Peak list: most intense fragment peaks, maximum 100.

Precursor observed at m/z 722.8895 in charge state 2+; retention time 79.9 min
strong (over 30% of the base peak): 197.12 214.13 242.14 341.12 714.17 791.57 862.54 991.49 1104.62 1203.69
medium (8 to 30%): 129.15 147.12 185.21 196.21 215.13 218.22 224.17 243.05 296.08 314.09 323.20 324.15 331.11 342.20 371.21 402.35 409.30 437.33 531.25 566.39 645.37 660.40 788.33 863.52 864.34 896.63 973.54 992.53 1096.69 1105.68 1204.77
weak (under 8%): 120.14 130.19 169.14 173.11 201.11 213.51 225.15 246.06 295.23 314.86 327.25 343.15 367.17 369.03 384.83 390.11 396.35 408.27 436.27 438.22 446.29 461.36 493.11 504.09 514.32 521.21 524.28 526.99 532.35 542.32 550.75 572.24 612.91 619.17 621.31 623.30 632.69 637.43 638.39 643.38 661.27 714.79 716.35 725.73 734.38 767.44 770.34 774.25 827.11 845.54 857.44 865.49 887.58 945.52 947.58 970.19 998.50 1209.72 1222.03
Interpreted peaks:
129.15	y1-H2O
147.12	y1
214.13	a2
218.22	y2
224.17	b2-H2O
242.14	b2
323.20	b3-H2O
324.15	b3-NH3
331.11	y3 or y6++
341.12	b3
402.35	y4
436.27	b4-H2O
437.33	b4-NH3
438.22	b4-NH3 isotope
514.32	y5-NH3
531.25	y5
566.39	b5-NH3
637.43	b6-NH3
643.38	y6-NH3
660.40	y6
661.27	y6 isotope
714.17	prec-H2O++
767.44	b7-H2O
791.57	y7
845.54	y8-NH3
862.54	y8
863.52	y8 isotope
973.54	y9-H2O
991.49	y9
992.53	y9 isotope
1104.62	y10
1105.68	y10 isotope
1203.69	y11
1204.77	y11 isotope
1209.72	b11-H2O
Proposed peptides:
- QIVIEAMEEAIAK | 99%
Calculated mass: 1443.7643 Da; Bonds covered: 10 of 12; From protein: Transcription termination/antitermination protein NusA (nusA, A0A2N9AQV6); Protein positions: 27-39; Observed mass: 1443.764 Da

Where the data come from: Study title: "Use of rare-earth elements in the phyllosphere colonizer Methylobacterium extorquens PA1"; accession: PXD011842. Taxonomy: Methylorubrum extorquens PA1. Sample conditions: strain: PA1; material: bacterial cells. Protein cleavage by trypsin. Run on Orbitrap Fusion, fragmented with HCD. Fragment tolerance: 0.5 m/z.